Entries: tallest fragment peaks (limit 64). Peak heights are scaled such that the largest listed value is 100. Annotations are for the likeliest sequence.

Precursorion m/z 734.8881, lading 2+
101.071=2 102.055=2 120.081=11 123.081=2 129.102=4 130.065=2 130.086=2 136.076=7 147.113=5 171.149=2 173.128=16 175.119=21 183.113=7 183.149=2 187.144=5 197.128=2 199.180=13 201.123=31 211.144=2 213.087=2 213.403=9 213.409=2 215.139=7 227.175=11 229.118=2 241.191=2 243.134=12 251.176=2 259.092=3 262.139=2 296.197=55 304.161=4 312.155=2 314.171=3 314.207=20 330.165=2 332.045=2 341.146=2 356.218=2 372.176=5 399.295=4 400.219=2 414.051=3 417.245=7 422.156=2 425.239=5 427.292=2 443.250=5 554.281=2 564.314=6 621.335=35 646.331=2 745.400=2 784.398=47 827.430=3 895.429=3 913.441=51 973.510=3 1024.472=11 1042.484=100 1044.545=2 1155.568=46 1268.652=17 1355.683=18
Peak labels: 175.119 -> y(1), 304.161 -> y(2), 417.245 -> y(3), 564.314 -> y(4), 621.335 -> y(5), 784.398 -> y(6), 913.441 -> y(7), 1042.484 -> y(8), 1155.568 -> y(9), 1268.652 -> y(10), 1355.683 -> y(11), 201.123 -> b(2), 314.207 -> b(3), 427.292 -> b(4), 400.219 -> y(3)-NH3, 895.429 -> y(7)-H2O, 1024.472 -> y(8)-H2O, 183.113 -> b(2)-H2O, 296.197 -> b(3)-H2O, 173.128 -> a(2), 399.295 -> a(4), 199.180 -> int. LL-CO, 215.139 -> int. LE-CO, 227.175 -> int. LL, 243.134 -> int. LE, 259.092 -> int. EE, 356.218 -> int. LLE, 372.176 -> int. LEE, 422.156 -> int. EEY, 443.250 -> int. SLLE, 102.055 -> immonium E, 120.081 -> immonium F, 136.076 -> immonium Y
Best hit: ISLLEEYGFLER (confident, 99%)
Modifications: none; Mass error: +0.5 ppm; Intensity explained: 88%; Cleavages seen: 11 of 11

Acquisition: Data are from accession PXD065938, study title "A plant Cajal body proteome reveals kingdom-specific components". Biological source: Nicotiana benthamiana. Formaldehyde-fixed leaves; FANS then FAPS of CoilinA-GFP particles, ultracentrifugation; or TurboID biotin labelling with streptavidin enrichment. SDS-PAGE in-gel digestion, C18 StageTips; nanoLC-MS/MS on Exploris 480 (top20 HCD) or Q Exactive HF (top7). Recorded for this sample: material: leaf; extract: streptavidin-enriched biotinylated proteins; treatment: biotin labelling; method: Q Exactive HF, top7; pooled peak list. Digestion enzyme: trypsin. Fragment m/z values are singly charged equivalents where a charge could be assigned, and as recorded otherwise.